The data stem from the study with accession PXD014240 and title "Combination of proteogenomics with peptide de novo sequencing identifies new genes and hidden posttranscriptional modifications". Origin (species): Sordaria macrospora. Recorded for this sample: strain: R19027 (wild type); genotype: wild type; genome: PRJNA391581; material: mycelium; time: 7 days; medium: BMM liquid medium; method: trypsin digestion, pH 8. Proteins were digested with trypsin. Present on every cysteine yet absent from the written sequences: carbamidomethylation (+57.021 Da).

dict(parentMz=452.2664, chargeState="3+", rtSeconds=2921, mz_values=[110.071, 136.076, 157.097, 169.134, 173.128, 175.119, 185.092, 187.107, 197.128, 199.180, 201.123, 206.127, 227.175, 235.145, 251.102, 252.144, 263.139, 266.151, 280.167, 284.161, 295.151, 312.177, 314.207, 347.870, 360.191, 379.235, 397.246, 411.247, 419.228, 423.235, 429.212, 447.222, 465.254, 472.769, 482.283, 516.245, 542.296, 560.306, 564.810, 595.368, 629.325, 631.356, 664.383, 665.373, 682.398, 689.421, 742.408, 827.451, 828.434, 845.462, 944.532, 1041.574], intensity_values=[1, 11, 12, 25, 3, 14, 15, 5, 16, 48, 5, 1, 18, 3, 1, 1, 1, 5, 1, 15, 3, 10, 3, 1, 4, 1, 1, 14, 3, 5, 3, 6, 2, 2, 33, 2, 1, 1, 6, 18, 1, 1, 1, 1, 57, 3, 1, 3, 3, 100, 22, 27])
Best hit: ILSPVYSLAVHR (0.99)
Mods: none
Formula: C63H103N17O16
Theoretical neutral mass: 1353.7769 Da
Precursor mass error: +0.4 ppm
Bonds covered: 10 of 11
From protein: Transcription factor spt8 beta-propeller domain-containing protein (SMACR_00178, A0A8S9A6I4)
Precursor neutral mass: 1353.777 Da
Order taken from the database: none
Fragment matches:
- 110.071: imm(H)
- 136.076: imm(Y)
- 157.097: int(SP-CO)
- 169.134: int(PV-CO)
- 173.128: int(LS-CO)
- 175.119: y1
- 185.092: int(SP)
- 197.128: int(PV)
- 199.180: a2
- 201.123: int(LS)
- 206.127: y3^2
- 227.175: b2
- 235.145: int(VY-CO)
- 251.102: int(YS)
- 263.139: int(VY)
- 266.151: int(SPV-H2O)
- 284.161: int(SPV)
- 295.151: y2-NH3
- 312.177: y2
- 314.207: b3
- 360.191: int(PVY)
- 397.246: int(LSPV)
- 411.247: y3
- 423.235: y7^2
- 447.222: int(SPVY)
- 465.254: y4-NH3
- 472.769: y8^2
- 482.283: y4
- 560.306: int(PVYSL)
- 564.810: y10^2
- 595.368: y5
- 664.383: y6-H2O
- 665.373: y6-NH3
- 682.398: y6
- 742.408: b7-H2O
- 827.451: y7-H2O
- 828.434: y7-NH3
- 845.462: y7
- 1041.574: y9